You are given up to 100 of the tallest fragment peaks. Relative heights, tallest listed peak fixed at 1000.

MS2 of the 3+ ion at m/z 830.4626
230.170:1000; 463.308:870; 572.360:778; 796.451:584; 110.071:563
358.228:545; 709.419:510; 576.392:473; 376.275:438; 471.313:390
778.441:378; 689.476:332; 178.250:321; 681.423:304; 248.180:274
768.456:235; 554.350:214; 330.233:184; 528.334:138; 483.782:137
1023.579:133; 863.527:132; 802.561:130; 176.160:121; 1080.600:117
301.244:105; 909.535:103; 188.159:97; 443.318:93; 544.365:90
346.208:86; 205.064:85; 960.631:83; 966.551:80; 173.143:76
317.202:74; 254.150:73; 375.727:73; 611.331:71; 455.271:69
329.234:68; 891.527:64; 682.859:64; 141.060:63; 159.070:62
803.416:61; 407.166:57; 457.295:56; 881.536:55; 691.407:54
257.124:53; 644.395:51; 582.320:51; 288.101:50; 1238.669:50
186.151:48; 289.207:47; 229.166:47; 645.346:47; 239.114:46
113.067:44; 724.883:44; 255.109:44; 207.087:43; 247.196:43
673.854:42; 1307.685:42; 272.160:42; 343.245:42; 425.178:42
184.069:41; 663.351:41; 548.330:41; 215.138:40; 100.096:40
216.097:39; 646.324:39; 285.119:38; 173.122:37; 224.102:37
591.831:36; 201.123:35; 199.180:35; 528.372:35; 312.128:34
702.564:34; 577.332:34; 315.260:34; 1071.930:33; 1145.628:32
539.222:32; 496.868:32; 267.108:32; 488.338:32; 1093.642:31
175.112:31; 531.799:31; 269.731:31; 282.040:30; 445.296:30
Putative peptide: [TMT6plex]-QLTHSLGGGTGSGM[Oxidation]GTLLISK[TMT6plex]
Estimated confidence: about even, 50%
Competing matches: [TMT6plex]-QLTHSLGGGTGSGM[Oxidation]GTLLLSK[TMT6plex], about even, 50%
Leucine and isoleucine cannot be told apart here.
Observed mass: 2488.366 Da
Peak identities for the leading candidate: 110.071 is imm H; 201.123 is internal SL; 205.064 is internal GM[Oxidation]; 215.138 is internal LT; 216.097 is internal GGT; 230.170 is cleaved tag; 239.114 is internal TH; 254.150 is internal GTL-18; 272.160 is internal GTL; 330.233 is a1; 346.208 is b4-18^2; 358.228 is b1; 376.275 is y1; 443.318 is a2; 445.296 is y2-18; 455.271 is b6^2; 463.308 is y2; 471.313 is b2; 483.782 is b7^2; 531.799 is b9-18^2; 544.365 is a3; 554.350 is b3-18; 572.360 is b3; 576.392 is y3; 582.320 is b10-18^2; 663.351 is b12^2; 681.423 is a4; 682.859 is b13-18^2; 689.476 is y4; 691.407 is b4-18; 709.419 is b4; 768.456 is a5; 778.441 is b5-18; 796.451 is b5; 802.561 is y5; 881.536 is a6; 891.527 is b6-18; 909.535 is b6; 960.631 is y7; 966.551 is b7; 1023.579 is b8; 1080.600 is b9; 1238.669 is b11; 1307.685 is b12-18

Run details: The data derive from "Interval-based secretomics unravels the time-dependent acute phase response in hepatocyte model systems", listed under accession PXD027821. This sample is of Homo sapiens origin. Experimental condition: material: secretome (cell culture supernatant). For digestion, trypsin was used. These spectra were measured on Q Exactive.